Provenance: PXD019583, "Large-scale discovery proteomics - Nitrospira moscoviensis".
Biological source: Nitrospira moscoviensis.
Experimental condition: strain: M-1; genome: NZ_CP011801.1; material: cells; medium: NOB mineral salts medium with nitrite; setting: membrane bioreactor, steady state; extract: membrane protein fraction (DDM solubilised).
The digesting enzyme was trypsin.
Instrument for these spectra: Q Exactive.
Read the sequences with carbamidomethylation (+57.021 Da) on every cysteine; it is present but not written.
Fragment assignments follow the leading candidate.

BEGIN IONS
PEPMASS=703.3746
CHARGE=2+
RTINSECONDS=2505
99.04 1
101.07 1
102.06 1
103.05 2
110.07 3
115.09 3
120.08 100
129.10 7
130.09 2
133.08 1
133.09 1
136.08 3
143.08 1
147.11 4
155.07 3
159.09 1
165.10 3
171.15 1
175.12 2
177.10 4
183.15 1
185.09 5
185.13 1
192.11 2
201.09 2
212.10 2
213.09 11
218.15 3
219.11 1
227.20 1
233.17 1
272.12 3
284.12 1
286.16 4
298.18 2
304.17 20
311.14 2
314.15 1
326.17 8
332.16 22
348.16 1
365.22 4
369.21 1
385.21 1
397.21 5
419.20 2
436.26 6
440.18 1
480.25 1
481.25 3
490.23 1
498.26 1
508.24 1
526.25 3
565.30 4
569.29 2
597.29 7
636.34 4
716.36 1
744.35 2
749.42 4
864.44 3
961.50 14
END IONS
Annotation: 102.06 imm. E, 120.08 imm. F, 129.10 y1-H2O+, 130.09 y1-NH3+, 147.11 y1+, 185.09 b2+, 185.13 int(IA), 201.09 int(AE), 213.09 int(PD), 218.15 y2+, 219.11 int(AF), 272.12 int(AEA), 304.17 a3+, 314.15 b3-H2O+, 326.17 int(LPD), 332.16 b3+, 348.16 int(EAF), 365.22 y3+, 385.21 int(IAEA), 397.21 int(PDIA), 419.20 int(AEAF), 436.26 y4+, 481.25 y9++, 526.25 int(PDIAE), 565.30 y5+, 597.29 int(PDIAEA), 636.34 y6+, 749.42 y7+, 864.44 y8+, 961.50 y9+
Match: (+27.99)-VGFLPDIAEAFAK
Certainty: highly likely, 85%
Mods: formylation on the N-terminus
Precursor mass error: +4.1 ppm
Intensity explained: 82%
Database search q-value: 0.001
Taxon: Nitrospira moscoviensis
Order taken from the database: V1-G2